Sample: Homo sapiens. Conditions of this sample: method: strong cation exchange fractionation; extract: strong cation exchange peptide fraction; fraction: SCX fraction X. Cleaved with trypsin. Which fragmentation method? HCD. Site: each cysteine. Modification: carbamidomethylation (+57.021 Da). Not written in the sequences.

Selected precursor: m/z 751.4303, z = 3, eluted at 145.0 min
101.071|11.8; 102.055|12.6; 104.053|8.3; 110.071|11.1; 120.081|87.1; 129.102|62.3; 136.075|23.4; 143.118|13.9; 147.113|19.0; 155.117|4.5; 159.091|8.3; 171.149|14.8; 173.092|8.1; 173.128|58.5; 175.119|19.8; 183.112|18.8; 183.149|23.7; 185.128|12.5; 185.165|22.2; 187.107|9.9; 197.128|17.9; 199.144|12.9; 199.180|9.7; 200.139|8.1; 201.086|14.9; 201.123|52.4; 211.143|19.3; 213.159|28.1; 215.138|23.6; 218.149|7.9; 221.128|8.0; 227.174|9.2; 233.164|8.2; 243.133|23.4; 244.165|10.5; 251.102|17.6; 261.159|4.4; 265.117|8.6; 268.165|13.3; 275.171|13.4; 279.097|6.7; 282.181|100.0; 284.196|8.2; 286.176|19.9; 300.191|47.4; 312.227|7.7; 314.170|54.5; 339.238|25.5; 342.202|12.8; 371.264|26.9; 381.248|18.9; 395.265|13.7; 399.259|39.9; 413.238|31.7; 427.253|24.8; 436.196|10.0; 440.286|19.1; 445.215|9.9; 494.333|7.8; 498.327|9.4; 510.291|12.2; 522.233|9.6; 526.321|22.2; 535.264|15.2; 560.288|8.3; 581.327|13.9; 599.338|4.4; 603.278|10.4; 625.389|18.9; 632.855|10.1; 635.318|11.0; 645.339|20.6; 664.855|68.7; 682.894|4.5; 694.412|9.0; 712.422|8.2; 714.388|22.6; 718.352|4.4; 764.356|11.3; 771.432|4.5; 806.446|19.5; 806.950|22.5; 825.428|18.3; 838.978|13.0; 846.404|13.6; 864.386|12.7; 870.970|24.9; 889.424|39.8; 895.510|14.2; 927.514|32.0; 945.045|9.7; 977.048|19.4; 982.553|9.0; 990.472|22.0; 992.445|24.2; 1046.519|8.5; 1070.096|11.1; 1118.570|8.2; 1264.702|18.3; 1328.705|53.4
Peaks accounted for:
147.113	y(1) +K
218.149	y(2) +A
275.171	y(3) +G
645.339	y(6) +PCL
889.424	y(8) +PM(ox)
445.215	y(8)²⁺
990.472	y(9) +T
1118.570	y(10) +K
1328.705	y(12) +PL
664.855	y(12)²⁺
714.388	y(13)²⁺ +V
806.446	y(15)²⁺ +AL
870.970	y(16)²⁺ +E
927.514	y(17)²⁺ +L
977.048	y(18)²⁺ +V
1070.096	y(20)²⁺ +SV
201.123	b(2) +LS
300.191	b(3) +V
399.259	b(4) +V
712.422	b(7) +LEA
129.102	y(1)-H2O
200.139	y(2)-H2O
825.428	y(8)-CH4SO
1264.702	y(12)-CH4SO
632.855	y(12)-CH4SO²⁺
895.510	y(17)-CH4SO²⁺
945.045	y(18)-CH4SO²⁺
183.112	b(2)-H2O
282.181	b(3)-H2O
381.248	b(4)-H2O
494.333	b(5)-H2O
694.412	b(7)-H2O
173.128	a(2)
371.264	a(4)
268.165	int(SVV-H2O)
284.196	int(ALV)
286.176	int(SVV)
312.227	int(VVL)
314.170	int(LEA)
339.238	int(PLK)
342.202	int(VLE)
413.238	int(VLEA)
427.253	int(LEAL)
440.286	int(PLKT)
102.055	imm E
104.053	imm M
806.950	y(15)²⁺ iso1
Sequence: LSVVLEALVPLKTPM(ox)PCLGAK - 0.99
Chemical formula: C102H178N24O28S2 | Calculated mass: 2251.2684 Da | Precursor error: +0.3 ppm | Intensity explained: 61% | Bond coverage: 16 of 20 | Source protein: Coiled-coil domain-containing protein 71 (CCDC71, Q8IV32) | Residues: 175-195 | Species: Homo sapiens | Order not fixed by the main ion series: P10-L11, P14-M15, P16-L18